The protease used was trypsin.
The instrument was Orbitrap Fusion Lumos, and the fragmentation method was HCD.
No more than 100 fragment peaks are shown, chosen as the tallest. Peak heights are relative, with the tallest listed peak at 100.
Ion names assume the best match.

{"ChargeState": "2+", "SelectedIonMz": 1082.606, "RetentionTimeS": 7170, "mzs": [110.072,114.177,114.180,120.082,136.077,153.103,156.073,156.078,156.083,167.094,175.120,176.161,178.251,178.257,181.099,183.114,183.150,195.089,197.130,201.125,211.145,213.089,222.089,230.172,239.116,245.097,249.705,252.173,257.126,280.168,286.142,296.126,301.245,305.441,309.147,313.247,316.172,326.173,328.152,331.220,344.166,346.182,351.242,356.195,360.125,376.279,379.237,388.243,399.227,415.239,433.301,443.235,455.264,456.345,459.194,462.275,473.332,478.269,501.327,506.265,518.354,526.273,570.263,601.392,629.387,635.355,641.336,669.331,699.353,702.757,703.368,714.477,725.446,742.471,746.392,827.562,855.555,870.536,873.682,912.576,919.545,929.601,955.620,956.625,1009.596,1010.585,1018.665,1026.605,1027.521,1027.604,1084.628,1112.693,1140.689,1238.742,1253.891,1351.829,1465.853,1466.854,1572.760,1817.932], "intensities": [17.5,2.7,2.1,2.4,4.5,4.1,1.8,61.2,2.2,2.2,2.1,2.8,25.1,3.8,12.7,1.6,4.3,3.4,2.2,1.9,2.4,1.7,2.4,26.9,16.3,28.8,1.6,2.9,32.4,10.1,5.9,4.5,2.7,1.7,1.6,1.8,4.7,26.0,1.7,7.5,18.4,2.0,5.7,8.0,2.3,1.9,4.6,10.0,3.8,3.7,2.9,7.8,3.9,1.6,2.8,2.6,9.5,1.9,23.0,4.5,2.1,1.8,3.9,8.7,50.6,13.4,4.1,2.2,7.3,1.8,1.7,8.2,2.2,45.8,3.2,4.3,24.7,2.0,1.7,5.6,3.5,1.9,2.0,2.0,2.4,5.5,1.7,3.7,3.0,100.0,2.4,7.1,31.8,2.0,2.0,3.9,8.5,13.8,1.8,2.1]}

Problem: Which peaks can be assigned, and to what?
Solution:
ion	m/z
imm(H)	110.07
y1	156.08
int. VT-H2O	183.11
int. IP-CO	183.15
int. VT	201.13
int. IP	211.15
int. DP	213.09
tag ion	230.17
y2-H2O	239.12
int. PM[Oxidation]	245.10
y2	257.13
int. IGD	286.14
int. DIP	326.17
b1	331.22
int. PM[Oxidation]V	344.17
int. M[Oxidation]VV	346.18
y3	356.20
int. DPM[Oxidation]	360.13
b2	388.24
int. LIGD	399.23
int. PM[Oxidation]VV	443.24
y4	455.26
int. DPM[Oxidation]V	459.19
a3	473.33
b3	501.33
int. PLDPM[Oxidation]	570.26
a4	601.39
b4	629.39
y6-CH4SO	635.36
int. PLDPM[Oxidation]V	669.33
y6	699.35
a5	714.48
b5-NH3	725.45
b5	742.47
a6	827.56
b6	855.56
b7	912.58
b8-H2O	1009.60
b8-NH3	1010.59
b8	1027.60
a9	1112.69
b9	1140.69
b12	1465.85
b12 isotope	1466.85

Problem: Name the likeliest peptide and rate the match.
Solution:
#1 [TMT6plex]-TGLQLIGDIPLDPM[Oxidation]VVTH, probability 0.90
#2 [TMT6plex]-TGLQLIGDIPLDP[Oxidation]MVVTH, probability 0.10
Localization is not certain.

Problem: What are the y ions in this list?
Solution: y1, y2, y3, y4 and y6.

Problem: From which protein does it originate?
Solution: Cobyrinic acid ac-diamide synthase (Dhaf_2794, B8FX99), residues 205 to 222.